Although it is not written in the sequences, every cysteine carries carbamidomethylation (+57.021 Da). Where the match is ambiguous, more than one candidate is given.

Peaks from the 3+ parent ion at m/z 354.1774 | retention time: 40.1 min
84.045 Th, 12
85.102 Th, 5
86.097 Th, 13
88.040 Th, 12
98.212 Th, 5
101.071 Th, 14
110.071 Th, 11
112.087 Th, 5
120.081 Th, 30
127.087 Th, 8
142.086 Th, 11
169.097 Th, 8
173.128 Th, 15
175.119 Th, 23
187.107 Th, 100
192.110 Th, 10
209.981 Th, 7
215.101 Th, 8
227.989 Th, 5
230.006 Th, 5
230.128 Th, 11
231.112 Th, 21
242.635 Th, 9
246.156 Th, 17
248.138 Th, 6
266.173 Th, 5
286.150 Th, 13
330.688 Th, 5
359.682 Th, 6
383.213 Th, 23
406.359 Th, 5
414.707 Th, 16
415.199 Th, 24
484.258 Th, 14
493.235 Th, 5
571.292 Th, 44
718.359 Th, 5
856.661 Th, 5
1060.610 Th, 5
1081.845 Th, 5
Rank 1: DVQFSTHAR
P(correct): 99%
PTMs: none | Calculated mass: 1059.5098 Da | Backbone bonds with an ion: 7 of 8 | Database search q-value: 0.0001 | Organism: Trypanosoma cruzi
Matched peaks: 175.119 -> y1, 246.156 -> y2, 383.213 -> y3, 192.110 -> y3++, 484.258 -> y4, 242.635 -> y4++, 571.292 -> y5, 286.150 -> y5++, 718.359 -> y6, 359.682 -> y6++, 215.101 -> b2, 414.707 -> y7-H2O++, 415.199 -> y7-NH3++, 88.040 -> a1, 187.107 -> a2, 84.045 -> immonium Q-NH3, 101.071 -> immonium Q, 110.071 -> immonium H, 112.087 -> immonium R-NH3, 120.081 -> immonium F

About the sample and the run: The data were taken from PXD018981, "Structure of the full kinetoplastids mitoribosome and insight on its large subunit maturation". Organisms in this study: Leishmania tarentolae and Trypanosoma cruzi cruzi. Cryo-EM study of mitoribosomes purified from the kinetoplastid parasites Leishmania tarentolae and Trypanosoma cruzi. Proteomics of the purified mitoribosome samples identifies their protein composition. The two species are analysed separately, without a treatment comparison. The protease here was trypsin. Note that the instrument was Q Exactive.